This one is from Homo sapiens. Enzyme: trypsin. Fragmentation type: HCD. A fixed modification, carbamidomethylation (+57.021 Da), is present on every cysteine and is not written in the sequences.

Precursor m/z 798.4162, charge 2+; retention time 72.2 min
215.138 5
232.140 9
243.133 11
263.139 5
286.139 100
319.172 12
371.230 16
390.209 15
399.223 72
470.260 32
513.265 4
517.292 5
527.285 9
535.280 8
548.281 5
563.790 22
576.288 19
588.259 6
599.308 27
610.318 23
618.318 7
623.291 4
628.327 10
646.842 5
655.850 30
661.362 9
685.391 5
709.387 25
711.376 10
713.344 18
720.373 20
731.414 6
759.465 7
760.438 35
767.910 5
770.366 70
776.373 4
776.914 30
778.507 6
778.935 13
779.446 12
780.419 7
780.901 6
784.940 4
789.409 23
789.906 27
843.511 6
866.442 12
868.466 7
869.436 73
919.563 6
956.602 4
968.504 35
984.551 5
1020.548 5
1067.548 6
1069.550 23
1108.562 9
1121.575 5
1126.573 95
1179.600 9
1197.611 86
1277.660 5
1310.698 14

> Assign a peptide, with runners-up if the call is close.
[Carbamyl]-LEIAGTVVGHWAGSR, 99%

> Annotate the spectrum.
mz,ion
319.172,y3+
390.209,y4+
576.288,y5+
713.344,y6+
770.366,y7+
869.436,y8+
968.504,y9+
1069.550,y10+
535.280,y10++
1126.573,y11+
563.790,y11++
1197.611,y12+
599.308,y12++
1310.698,y13+
655.850,y13++
720.373,y14++
286.139,b2+
399.223,b3+
470.260,b4+
527.285,b5+
628.327,b6+
1020.548,b10+
1277.660,b12+
1108.562,y11-H2O+
1179.600,y12-H2O+
646.842,y13-H2O++
610.318,b6-H2O+
709.387,b7-H2O+
371.230,a3+
789.409,precursor-H2O++
789.906,precursor-NH3++
215.138,internal-EI-CO
243.133,internal-EI

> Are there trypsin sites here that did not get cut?
Missed sites: 0.

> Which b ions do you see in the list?
b2, b3, b4, b5, b6, b10 and b12.